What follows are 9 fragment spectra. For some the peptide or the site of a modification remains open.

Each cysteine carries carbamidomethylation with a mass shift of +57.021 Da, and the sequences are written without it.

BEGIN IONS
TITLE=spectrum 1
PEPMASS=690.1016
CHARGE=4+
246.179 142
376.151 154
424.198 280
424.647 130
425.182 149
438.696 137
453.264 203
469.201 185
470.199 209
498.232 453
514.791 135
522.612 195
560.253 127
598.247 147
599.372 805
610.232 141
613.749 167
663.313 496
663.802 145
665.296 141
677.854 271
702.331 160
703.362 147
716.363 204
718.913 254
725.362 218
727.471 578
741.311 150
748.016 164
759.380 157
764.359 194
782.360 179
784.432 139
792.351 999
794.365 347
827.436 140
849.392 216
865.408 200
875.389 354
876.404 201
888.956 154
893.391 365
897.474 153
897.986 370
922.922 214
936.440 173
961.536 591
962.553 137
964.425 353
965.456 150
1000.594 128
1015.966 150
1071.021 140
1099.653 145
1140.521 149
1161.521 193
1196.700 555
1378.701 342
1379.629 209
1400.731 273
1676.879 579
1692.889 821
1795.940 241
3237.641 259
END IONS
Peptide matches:
1. VYREDETATEETHPVSWKPEIIK - secure, 99%
Share of listed intensity explained: 43%
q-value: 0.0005
From protein: Pleiotropic regulator 1 (Plrg1, Q922V4)
Residues whose order the peaks leave open: V1-D5, E10-H13, P19-K23
Fragment ions:
599.372: y5
727.471: y6
1000.594: y8
1099.653: y9
1196.700: y10
1692.889: y14
897.474: y15 2+
663.313: b5
792.351: b6
893.391: b7
964.425: b8
922.922: b16 2+
1015.966: b17 2+
888.956: y15-NH3 2+
875.389: b7-H2O
438.696: b7-NH3 2+
1071.021: b18-H2O 2+
764.359: a6
865.408: a7
936.440: a8

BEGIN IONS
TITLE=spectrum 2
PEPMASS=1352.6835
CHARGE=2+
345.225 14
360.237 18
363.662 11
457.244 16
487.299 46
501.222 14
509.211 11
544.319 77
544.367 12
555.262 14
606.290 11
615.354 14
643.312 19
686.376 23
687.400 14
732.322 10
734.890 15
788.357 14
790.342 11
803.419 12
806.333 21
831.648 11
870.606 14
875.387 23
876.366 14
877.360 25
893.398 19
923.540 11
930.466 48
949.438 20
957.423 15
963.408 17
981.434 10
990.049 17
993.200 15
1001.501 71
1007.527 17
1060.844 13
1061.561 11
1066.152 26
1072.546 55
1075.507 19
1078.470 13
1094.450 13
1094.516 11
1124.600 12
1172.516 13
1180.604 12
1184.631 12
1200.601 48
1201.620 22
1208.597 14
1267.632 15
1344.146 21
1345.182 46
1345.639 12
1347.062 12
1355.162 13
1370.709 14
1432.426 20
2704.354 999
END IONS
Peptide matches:
1. AVEASNAYSSILQAVQAAEDAAGQALR - probable, 90%
Share of listed intensity explained: 70%
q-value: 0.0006
Residues whose order the peaks leave open: A1-V2, E3-A7, Y8-S9, S10-Q13, A14-V15, E19-A21, Q24-R27
Fragment ions:
487.299: y4
544.319: y5
615.354: y6
930.466: y9
1001.501: y10
1072.546: y11
1200.601: y12
1370.709: y14
1267.632: y25 2+
643.312: b7
893.398: b9
788.357: b8-H2O
875.387: b9-H2O
876.366: b9-NH3
963.408: b10-NH3
1075.507: b11-H2O
1344.146: p-NH3 2+
2704.354: p

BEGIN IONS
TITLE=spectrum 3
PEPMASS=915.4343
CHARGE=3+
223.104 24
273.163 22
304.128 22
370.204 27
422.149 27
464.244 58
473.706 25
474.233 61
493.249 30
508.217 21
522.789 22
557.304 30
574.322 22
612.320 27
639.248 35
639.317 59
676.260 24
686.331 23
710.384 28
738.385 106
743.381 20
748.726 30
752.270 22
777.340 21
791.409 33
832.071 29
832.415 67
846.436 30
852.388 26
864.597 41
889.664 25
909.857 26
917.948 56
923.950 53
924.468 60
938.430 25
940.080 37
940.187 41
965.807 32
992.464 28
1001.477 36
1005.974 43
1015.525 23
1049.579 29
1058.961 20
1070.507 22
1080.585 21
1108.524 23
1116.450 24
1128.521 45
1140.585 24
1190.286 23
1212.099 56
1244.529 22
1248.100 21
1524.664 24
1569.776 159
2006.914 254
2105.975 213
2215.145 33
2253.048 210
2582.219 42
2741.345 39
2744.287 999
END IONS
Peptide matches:
1. YSAGLFVCNYSPTGNFLDFRPYR - probable, 90%
Share of listed intensity explained: 60%
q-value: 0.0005
From protein: GLI pathogenesis-related 1 like 3 (Glipr1l3, A0A1W2P7V2)
Residues whose order the peaks leave open: Y1-S2, G4-L5, N9-Y10, S11-N15, F16-D18, F19-R23
Fragment ions:
557.304: y8 2+
1569.776: y13
923.950: y15 2+
2105.975: y17
2253.048: y18
1212.099: y20 2+
832.071: y21 3+
639.317: b6
738.385: b7
2006.914: b18
304.128: b3-H2O
474.233: b5-H2O
1244.529: b11-H2O
223.104: a2
2744.287: p

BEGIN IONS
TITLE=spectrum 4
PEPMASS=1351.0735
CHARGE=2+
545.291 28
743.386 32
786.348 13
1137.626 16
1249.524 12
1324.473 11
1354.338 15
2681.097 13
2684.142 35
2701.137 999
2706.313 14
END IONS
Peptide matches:
1. FGGTICSGDIWDEASCDSPTPCLR - uncertain, 60%
Fragment ions:
545.291: y4
743.386: y6
2701.137: p

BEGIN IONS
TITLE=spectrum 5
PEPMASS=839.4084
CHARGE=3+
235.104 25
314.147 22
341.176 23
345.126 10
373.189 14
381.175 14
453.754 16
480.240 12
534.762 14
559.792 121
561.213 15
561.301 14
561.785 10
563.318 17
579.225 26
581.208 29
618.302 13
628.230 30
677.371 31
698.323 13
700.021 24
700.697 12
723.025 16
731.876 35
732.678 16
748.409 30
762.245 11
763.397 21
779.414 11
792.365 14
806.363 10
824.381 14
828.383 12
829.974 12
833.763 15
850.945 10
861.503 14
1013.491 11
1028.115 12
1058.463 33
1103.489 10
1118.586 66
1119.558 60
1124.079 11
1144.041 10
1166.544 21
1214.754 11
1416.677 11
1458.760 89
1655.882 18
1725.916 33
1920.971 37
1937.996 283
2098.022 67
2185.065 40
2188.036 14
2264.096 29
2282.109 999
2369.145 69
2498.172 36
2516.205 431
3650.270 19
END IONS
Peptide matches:
1. FSPSCPDAPVPKDPCIANPYRK - secure, 99%
Share of listed intensity explained: 78%
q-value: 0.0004
From protein: Mucin-2 (Muc5b, E9Q5I3)
Residues whose order the peaks leave open: P6-D7, A8-P9, P11-D13, P14-C15, N18-K22
Fragment ions:
677.371: y5
748.409: y6
861.503: y7
1118.586: y9
559.792: y9 2+
1458.760: y12
779.414: y13 2+
1725.916: y15
1937.996: y17
2098.022: y18
2185.065: y19
2282.109: y20
2369.145: y21
579.225: b5
1058.463: b10
1920.971: y17-NH3
2264.096: y20-H2O
314.147: b3-H2O
561.213: b5-H2O
2516.205: p
345.126: int(PSC)
381.175: int(PDAP)

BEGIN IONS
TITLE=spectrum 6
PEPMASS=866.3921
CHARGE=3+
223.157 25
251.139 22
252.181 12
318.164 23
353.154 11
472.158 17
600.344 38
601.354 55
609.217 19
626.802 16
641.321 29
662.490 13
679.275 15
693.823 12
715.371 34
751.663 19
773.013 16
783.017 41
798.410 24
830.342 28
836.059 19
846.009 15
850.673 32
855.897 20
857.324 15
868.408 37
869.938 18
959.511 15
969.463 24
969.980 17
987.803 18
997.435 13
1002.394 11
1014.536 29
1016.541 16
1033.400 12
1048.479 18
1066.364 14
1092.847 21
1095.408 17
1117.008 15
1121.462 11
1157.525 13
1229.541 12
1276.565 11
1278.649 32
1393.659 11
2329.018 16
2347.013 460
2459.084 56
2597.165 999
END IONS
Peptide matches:
1. HLPSECYDTTDTYGNKDPVAASR - probable, 90%
Share of listed intensity explained: 27%
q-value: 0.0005
From protein: tRNA wybutosine-synthesizing protein 5 (Tyw5, A2RSX7)
Residues whose order the peaks leave open: H1-L2, P3-Y7, T12-Y13, G14-K16, P18-R23
Fragment ions:
600.344: y6
715.371: y7
1014.536: y10
1278.649: y12
1393.659: y13
855.897: y16 2+
2347.013: y21
1002.394: b8
2329.018: y21-H2O
223.157: a2

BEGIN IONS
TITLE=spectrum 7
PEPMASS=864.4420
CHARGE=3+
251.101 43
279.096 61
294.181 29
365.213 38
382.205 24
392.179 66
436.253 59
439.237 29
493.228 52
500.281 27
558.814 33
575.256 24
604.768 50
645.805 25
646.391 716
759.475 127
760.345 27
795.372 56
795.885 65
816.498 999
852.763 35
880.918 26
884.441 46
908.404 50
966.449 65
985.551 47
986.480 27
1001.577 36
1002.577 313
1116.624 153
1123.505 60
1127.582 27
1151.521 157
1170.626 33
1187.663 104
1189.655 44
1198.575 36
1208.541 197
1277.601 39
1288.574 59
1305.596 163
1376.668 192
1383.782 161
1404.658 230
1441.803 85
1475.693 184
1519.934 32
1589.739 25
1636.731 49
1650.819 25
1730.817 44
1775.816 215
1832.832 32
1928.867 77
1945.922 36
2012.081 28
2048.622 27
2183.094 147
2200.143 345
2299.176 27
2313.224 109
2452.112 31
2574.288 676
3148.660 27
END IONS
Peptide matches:
1. DYITSTHFWGPVANWGLPLAAFK - secure, 99%
Share of listed intensity explained: 76%
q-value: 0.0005
From protein: Mitochondrial pyruvate carrier (Gm4984, A0ABJ3HKL2)
Residues whose order the peaks leave open: D1-Y2, T6-W9, P18-L19, F22-K23
Fragment ions:
294.181: y2
365.213: y3
436.253: y4
646.391: y6
759.475: y7
816.498: y8
1002.577: y9
1116.624: y10
558.814: y10 2+
1187.663: y11
1383.782: y13
2012.081: y18
2200.143: y20
2313.224: y21
279.096: b2
392.179: b3
493.228: b4
1151.521: b9
1208.541: b10
604.768: b10 2+
1305.596: b11
1404.658: b12
1475.693: b13
1589.739: b14
795.372: b14 2+
1775.816: b15
1832.832: b16
1945.922: b17
985.551: y9-NH3
1170.626: y11-NH3
2183.094: y20-NH3
908.404: b16-NH3 2+
1928.867: b17-NH3
251.101: a2
1277.601: a11
1376.668: a12
382.205: int(PVAN)

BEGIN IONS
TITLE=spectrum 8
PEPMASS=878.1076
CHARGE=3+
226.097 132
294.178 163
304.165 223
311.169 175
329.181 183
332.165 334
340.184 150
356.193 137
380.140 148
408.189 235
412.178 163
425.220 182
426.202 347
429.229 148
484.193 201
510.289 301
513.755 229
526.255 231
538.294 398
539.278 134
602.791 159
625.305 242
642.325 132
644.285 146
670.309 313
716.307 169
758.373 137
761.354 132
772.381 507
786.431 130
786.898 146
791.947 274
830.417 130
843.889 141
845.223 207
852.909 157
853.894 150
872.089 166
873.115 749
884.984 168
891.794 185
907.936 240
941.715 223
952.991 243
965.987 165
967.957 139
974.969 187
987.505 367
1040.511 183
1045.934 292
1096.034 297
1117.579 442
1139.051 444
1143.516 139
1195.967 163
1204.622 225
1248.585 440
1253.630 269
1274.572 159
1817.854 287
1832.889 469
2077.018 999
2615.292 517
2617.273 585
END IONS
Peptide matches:
1. QNLSIMIQDLDIMMLTFHHFGK - probable, 90%
Share of listed intensity explained: 36%
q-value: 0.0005
From protein: Carnitine O-acetyltransferase (Crat, P47934)
Residues whose order the peaks leave open: Q1-L3, S4-I5, M6-I7, D9-I12, M14-T16, F17-K22
Fragment ions:
772.381: y6
1117.579: y9
1248.585: y10
852.909: y14 2+
1832.889: y15
2077.018: y17
1139.051: y19 2+
356.193: b3
786.898: y13-NH3 2+
907.936: y15-H2O 2+
425.220: b4-H2O
426.202: b4-NH3
538.294: b5-H2O
539.278: b5-NH3
1253.630: b11-H2O
872.089: p-H2O 3+
332.165: int(SIM)

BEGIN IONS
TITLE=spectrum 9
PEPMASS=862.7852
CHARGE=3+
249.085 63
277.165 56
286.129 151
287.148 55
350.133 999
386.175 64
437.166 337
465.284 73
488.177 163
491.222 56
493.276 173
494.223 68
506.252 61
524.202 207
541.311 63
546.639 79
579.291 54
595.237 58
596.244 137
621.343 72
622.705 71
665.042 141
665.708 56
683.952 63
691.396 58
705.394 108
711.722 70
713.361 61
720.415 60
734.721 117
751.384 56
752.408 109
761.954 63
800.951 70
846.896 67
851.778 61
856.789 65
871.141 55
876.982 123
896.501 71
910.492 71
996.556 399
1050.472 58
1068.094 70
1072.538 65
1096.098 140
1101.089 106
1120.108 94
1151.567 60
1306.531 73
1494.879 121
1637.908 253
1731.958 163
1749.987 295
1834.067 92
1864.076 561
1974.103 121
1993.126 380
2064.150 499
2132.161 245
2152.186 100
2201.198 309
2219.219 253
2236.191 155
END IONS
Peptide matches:
1. EHILPSLSHLLPALDLLEASSPM(+15.99)S - probable, 90%
Share of listed intensity explained: 36%
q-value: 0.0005
From protein: Haloacid dehalogenase-like hydrolase domain-containing protein 3 (Hdhd3, Q9CYW4)
Residues whose order the peaks leave open: E1-L4, P5-L16, L17-E18, P22-S24
Fragment ions:
350.133: y3
437.166: y4
524.202: y5
595.237: y6
493.276: b4
1749.987: b16
996.556: b18 2+
1731.958: b16-H2O
1974.103: b18-H2O
2132.161: b20-H2O
2219.219: b21-H2O
856.789: p-H2O 3+

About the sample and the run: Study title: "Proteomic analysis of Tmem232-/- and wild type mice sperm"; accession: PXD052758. The sample material stems from Mus musculus. The enzyme used for digestion was trypsin. Acquired on timsTOF Pro. Multiply charged fragments may be listed at their singly charged m/z, since the data were charge-deconvoluted.